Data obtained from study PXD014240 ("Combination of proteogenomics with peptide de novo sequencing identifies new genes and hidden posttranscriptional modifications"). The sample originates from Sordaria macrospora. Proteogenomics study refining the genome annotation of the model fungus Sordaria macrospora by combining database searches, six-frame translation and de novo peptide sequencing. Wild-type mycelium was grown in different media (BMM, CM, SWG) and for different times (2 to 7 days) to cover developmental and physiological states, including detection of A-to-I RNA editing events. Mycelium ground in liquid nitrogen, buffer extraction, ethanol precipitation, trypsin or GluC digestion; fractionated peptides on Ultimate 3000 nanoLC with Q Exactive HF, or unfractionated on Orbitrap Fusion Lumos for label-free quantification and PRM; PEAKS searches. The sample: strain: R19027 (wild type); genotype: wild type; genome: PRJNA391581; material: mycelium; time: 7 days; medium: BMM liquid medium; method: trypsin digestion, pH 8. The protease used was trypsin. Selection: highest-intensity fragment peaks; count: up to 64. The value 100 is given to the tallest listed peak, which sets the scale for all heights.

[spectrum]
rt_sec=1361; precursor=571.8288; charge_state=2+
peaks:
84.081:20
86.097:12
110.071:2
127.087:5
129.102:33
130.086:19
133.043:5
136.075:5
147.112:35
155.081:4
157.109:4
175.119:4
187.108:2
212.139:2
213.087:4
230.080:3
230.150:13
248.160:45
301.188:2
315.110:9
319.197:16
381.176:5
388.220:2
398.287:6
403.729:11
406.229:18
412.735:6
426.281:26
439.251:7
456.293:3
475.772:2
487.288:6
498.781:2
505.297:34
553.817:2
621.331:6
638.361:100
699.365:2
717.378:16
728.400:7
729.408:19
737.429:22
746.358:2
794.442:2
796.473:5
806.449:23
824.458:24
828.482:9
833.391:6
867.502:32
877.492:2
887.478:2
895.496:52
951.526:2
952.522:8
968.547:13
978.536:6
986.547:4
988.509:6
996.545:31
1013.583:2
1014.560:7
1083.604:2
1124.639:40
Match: RVGIPDVSATK
Match probability: 99%
PTMs: none
Calculated monoisotopic mass: 1141.6455 Da
Mass error: -2.2 ppm
Protein match: FHF complex subunit HOOK-interacting protein C-terminal domain-containing protein (SMACR_07965, A0A8S8ZMQ1)
Location: 895-905
Residues whose order the peaks leave open: G3-I4, P5-D6
Fragment ions:
84.081	imm(K-NH3)
86.097	imm(L/I)
129.102	y1-H2O
130.086	y1-NH3
147.112	y1
187.108	int VS
213.087	int PD
230.150	y2-H2O
248.160	y2
301.188	y3-H2O
319.197	y3
388.220	y4-H2O
398.287	a4
403.729	b8-H2O^2+
406.229	y4
412.735	b8^2+
426.281	b4
439.251	b9-H2O^2+
487.288	y5-H2O
498.781	b10^2+
505.297	y5
621.331	b6-NH3
638.361	b6
699.365	y7-H2O
717.378	y7
737.429	b7
806.449	b8-H2O
824.458	b8
867.502	a9
877.492	b9-H2O
887.478	y9
895.496	b9
968.547	y10-H2O
978.536	b10-H2O
986.547	y10
996.545	b10